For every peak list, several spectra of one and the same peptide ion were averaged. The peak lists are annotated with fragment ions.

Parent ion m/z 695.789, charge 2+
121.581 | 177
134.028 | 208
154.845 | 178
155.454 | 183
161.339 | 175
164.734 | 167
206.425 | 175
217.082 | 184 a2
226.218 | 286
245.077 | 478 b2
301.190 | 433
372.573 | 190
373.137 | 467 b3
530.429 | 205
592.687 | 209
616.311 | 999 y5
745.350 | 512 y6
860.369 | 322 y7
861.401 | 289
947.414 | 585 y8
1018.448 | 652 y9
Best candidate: DEQASDEPQESR
Posterior probability: 99%
PTMs: none
Molecular formula: C53H83N17O27
Matched intensity: 59%
Backbone bonds with an ion: 6 of 11
Residues the ladder does not order: D1-E2, P8-R12

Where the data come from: Material from Escherichia coli was analysed. Method used for fragmentation: HCD.